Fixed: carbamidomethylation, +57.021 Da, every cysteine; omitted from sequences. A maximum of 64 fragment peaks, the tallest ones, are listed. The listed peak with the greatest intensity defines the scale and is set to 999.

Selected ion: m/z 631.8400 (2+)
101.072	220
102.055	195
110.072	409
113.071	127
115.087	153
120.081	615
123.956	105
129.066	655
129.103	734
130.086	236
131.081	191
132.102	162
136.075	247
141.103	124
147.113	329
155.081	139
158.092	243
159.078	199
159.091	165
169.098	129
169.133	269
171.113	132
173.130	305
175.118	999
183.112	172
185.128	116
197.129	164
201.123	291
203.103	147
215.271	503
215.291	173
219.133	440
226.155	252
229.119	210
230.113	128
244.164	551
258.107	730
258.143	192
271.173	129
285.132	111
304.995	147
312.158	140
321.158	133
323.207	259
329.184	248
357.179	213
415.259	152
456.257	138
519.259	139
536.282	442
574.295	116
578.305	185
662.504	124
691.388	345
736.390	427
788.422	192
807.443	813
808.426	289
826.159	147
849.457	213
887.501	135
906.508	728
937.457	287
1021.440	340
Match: GAEVVATVPTYR
How sure: 0.99
Also possible: none
Elemental formula: C56H91N15O18 | Calculated mass: 1261.6667 Da | Error: -1.0 ppm | Residues the ladder does not order: G1-A2, T7-V8, P9-Y11
Annotated peaks: {"y1": 175.12, "y7": 807.44, "b3": 258.11, "y8": 906.51, "b2": 129.07, "y4": 536.28, "y6": 736.39, "a4": 329.18, "Imm-Y": 136.08, "y1-17": 158.09, "a2": 101.07, "b4": 357.18, "Imm-E": 102.06, "y4-17": 519.26, "y2-17": 321.16, "a3": 230.11}

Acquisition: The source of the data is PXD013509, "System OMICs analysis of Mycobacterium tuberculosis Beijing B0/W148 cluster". Organism: Mycobacterium tuberculosis. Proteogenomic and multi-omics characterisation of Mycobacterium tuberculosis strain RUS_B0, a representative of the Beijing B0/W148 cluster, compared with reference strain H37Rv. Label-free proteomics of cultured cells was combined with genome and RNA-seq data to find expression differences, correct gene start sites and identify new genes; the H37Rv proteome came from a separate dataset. Sample conditions: material: cells; medium: Middlebrook 7H9 with OADC; extract: whole-cell lysate, in-gel trypsin digest. Protease used: trypsin. The data come from Q Exactive.